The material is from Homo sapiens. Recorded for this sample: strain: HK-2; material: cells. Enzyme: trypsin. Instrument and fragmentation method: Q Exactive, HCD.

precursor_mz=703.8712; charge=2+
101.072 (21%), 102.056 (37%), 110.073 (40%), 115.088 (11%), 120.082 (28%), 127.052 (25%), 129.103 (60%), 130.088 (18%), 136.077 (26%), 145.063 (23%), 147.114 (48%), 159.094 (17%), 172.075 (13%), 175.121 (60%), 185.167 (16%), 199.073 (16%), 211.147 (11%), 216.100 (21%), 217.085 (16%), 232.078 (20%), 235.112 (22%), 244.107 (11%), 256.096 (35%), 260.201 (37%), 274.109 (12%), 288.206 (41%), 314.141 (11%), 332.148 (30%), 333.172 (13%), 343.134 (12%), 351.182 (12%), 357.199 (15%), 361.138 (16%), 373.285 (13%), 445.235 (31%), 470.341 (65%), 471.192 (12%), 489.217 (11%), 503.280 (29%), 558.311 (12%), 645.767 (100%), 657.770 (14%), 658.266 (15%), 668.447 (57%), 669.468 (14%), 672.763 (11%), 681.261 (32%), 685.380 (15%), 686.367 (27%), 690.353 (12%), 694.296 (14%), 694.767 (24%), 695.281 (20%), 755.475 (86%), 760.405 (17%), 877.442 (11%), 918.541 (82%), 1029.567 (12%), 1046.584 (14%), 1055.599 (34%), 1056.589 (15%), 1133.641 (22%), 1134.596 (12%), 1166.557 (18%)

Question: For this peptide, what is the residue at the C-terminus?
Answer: K (lysine).

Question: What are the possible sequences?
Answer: GSESQYSPTPLLK
Chance of being right: 0.99

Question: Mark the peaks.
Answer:
101.072  imm Q
102.056  imm E
127.052  b2-H2O
129.103  y1-H2O
130.088  y1-NH3
136.077  imm Y
145.063  b2
147.114  y1
256.096  b3-H2O
260.201  y2
274.109  b3
343.134  b4-H2O
361.138  b4
373.285  y3
470.341  y4
471.192  b5-H2O
558.311  y10-H2O^2+
668.447  y6
755.475  y7
918.541  y8
1029.567  y9-NH3
1133.641  y10

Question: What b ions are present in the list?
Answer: b2, b3 and b4.

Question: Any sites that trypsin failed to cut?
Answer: No missed sites.

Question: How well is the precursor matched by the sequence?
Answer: Error in ppm: +13.5 (calculated m/z 703.8617).